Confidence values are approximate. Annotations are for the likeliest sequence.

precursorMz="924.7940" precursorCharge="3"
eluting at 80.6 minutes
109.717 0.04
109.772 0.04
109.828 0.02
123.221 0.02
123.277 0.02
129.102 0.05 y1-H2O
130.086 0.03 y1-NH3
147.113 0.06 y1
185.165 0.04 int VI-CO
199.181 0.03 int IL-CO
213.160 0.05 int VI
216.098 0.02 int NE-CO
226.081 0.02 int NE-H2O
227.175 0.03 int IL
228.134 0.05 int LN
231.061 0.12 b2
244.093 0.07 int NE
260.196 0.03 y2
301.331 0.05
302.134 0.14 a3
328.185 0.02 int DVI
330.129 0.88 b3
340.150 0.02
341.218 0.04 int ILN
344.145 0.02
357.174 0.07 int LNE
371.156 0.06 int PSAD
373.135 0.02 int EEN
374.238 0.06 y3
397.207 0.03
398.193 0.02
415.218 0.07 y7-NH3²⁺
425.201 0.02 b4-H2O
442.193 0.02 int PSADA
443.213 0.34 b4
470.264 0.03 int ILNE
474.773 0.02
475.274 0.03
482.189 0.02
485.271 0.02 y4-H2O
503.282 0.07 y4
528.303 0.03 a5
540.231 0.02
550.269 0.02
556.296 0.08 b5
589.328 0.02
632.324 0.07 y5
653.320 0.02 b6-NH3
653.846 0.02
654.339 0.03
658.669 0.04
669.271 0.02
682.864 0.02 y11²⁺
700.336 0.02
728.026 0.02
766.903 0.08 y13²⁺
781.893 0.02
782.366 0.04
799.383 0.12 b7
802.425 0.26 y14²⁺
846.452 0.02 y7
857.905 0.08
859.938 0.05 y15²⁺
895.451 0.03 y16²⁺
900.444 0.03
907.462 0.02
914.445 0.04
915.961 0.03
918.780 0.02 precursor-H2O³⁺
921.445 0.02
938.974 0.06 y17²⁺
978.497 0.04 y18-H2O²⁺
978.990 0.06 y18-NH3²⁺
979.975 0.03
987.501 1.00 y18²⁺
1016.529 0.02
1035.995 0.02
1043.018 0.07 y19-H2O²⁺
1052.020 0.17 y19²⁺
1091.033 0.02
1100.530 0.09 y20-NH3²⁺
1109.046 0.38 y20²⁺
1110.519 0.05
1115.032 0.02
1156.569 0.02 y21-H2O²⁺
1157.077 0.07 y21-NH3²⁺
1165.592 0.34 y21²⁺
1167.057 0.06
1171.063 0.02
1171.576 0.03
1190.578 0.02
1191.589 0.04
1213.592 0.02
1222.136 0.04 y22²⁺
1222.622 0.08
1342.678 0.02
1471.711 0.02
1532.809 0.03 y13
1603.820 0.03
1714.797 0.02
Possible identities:
#1 DDVILNEPSADAPAARYQTIEENIK (prob. 99%)
Modified residues: none
Error: -0.4 ppm
Matched intensity: 81%
Bonds covered: 18 of 24
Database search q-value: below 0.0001
Protein match: Integral membrane protein 2B (Itm2b, O89051)
Neutral mass: 2771.360 Da
Stretches of unproven order: P13-A14, A15-Q18, T19-I20

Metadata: Sample from Mus musculus. Sample conditions: strain: C57BL/10J; extract: SDS lysate, MED FASP LysC and trypsin digest. The sample was digested using trypsin. Measured on Q Exactive HF (HCD).